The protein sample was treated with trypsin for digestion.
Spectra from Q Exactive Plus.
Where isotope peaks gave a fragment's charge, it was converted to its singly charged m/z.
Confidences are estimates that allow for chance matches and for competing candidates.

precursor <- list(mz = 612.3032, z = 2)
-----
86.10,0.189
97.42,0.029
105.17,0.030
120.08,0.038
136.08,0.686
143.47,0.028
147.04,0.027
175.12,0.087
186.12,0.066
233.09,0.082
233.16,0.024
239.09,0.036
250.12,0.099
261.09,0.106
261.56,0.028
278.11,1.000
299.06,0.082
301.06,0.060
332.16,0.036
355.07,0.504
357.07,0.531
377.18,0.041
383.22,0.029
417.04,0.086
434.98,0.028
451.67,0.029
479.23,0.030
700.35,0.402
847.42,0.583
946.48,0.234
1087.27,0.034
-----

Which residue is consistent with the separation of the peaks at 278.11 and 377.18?
The spacing of 99.07 matches valine (V), whose residue mass is 99.07.

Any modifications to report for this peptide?
The answer is no.

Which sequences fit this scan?
YNVFSMVHAR - almost certain

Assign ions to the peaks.
120.08 immonium F, 136.08 immonium Y, 175.12 y1, 250.12 a2, 261.09 b2-NH3, 278.11 b2, 377.18 b3, 383.22 y3, 700.35 y6, 847.42 y7

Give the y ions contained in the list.
y1, y3, y6 and y7.

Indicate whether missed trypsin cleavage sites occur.
Missed sites: 0.

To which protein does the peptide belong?
siroheme decarboxylase (NVIE_029650, A0A060HP22), residues 285 to 294.

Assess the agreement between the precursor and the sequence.
Taking 612.3031 as the calculated m/z, the error equals +0.1 ppm.